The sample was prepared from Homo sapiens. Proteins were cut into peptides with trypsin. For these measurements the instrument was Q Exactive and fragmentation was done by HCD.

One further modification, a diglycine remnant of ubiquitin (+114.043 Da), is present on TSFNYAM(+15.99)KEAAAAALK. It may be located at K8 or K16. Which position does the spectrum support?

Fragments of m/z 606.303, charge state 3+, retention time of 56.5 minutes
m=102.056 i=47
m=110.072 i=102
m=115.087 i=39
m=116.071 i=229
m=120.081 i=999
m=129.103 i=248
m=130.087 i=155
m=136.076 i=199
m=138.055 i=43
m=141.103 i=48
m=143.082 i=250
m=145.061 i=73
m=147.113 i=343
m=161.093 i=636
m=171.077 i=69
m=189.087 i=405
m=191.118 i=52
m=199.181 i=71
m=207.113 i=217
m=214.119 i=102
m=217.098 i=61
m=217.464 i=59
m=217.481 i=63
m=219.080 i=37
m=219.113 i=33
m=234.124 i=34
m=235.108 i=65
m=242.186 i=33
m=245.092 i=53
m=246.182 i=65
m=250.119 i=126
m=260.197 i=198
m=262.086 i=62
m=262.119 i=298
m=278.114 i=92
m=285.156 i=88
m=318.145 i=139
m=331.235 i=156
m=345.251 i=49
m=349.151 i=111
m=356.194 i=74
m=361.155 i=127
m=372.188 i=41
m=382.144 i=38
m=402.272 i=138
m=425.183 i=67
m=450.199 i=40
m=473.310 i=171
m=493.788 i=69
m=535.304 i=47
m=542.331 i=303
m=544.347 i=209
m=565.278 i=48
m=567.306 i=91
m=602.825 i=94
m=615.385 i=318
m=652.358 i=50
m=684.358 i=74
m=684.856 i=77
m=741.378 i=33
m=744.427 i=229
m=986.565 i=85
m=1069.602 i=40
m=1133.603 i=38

Ion(s) y1 at 147.113, y7 at 615.385 and y8 at 744.427: match for K8, no match for K16. The peptide is TSFNYAM(+15.99)K(+114.04)EAAAAALK, with the modification on K8.

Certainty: 99%
Labelled peaks: 120.081 is imm(F) | 161.093 is a2 | 189.087 is b2 | 147.113 is y1 | 615.385 is y7 | 262.119 is int FN | 143.082 is int AA | 129.103 is y1-18 | 744.427 is y8 | 207.113 is int SF-28 | 544.347 is y6 | 136.076 is imm(Y) | 260.197 is y2 | 473.310 is y5 | 331.235 is y3 | 130.087 is y1-17 | 318.145 is b3-18 | 402.272 is y4 | 250.119 is int NY-28 | 349.151 is int SFN | 214.119 is int AAA | 602.825 is y11^2 | 278.114 is int NY | 567.306 is y10^2 | 285.156 is int AAAA | 986.565 is y9 | 684.856 is y12^2+i | 684.358 is y12^2 | 171.077 is b2-18 | 493.788 is y9^2 | 425.183 is int FNY | 235.108 is int SF | 217.098 is int SF-18 | 652.358 is y12-64^2 | 102.056 is imm(E) | 535.304 is y10-64^2 | 372.188 is int K(+114.04)E | 1069.602 is y10-64 | 450.199 is b4 | 115.087 is int AA-28 | 382.144 is int YAM(+15.99) | 1133.603 is y10 | 219.080 is int AM(+15.99) | 234.124 is int FN-28 | 242.186 is y2-18 | 741.378 is y13^2